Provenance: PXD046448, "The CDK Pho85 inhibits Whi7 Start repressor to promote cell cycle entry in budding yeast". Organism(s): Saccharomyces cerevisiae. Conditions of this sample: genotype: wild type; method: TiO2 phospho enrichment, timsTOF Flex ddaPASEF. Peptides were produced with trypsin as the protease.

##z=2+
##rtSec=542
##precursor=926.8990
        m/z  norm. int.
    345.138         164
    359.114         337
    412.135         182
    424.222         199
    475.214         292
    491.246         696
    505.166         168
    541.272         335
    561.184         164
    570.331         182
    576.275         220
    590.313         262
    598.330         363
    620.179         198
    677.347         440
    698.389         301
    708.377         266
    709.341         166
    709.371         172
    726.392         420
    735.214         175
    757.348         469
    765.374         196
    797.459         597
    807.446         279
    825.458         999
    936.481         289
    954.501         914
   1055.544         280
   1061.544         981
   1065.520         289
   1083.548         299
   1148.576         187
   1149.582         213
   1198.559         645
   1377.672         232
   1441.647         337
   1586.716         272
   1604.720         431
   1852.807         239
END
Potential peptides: {"ENVVRQVEEDENYDD": "near certain, 99%"}
Modified residues: none; Elemental formula: C75H113N21O34; Theoretical neutral mass: 1851.7759 Da; Mass error: +4.1 ppm; Bonds covered: 8 of 14; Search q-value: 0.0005; Species: Saccharomyces cerevisiae; Order not fixed by the main ion series: E1-R5, E11-N12
Ion assignments:
412.135  y3
598.330  b5
726.392  b6
825.458  b7
954.501  b8
1083.548  b9
1198.559  b10
1441.647  b12
1604.720  b13
424.222  b4-H2O
708.377  b6-H2O
709.371  b6-NH3
807.446  b7-H2O
936.481  b8-H2O
1065.520  b9-H2O
1586.716  b13-H2O
797.459  a7
1055.544  a9